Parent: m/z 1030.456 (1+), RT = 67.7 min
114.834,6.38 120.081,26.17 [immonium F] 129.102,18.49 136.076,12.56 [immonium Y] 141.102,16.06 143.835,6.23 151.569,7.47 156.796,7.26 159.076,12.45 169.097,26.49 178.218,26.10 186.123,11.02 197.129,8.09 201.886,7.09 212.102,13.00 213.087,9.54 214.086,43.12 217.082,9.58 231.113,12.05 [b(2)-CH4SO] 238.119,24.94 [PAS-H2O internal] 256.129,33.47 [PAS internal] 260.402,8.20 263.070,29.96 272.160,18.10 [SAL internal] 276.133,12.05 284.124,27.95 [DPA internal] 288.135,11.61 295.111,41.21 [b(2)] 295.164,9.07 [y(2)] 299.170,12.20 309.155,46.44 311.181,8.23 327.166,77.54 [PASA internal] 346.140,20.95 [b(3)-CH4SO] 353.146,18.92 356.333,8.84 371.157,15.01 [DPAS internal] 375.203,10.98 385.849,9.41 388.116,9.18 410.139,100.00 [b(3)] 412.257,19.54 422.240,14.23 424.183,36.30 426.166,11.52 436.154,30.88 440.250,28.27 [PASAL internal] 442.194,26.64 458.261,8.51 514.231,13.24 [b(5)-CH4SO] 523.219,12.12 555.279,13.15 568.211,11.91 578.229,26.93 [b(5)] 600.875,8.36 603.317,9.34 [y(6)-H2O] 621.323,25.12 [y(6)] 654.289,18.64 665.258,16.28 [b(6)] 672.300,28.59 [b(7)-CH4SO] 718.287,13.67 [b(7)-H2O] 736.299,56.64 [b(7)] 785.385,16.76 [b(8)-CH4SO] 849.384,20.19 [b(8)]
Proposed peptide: FM[Oxidation]DPASALY, firm, 99%
Modified residues: oxidation on M2
Calculated monoisotopic mass: 1029.4477 Da
Intensity explained: 52%
Bonds covered: 6 of 8
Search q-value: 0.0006
Protein: Proteasome subunit beta type-4 (PSMB4, P28070)
Measured neutral mass: 1029.449 Da
Residues whose order the peaks leave open: F1-M2, P4-A5

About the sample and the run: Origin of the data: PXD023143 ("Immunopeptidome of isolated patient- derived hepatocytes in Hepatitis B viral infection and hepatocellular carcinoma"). Source organism: Homo sapiens. Conditions of this sample: extract: HLA-I bound peptides (immunoprecipitation). Measurement was carried out with no protease digestion. Run on Orbitrap Fusion Lumos, fragmented with HCD.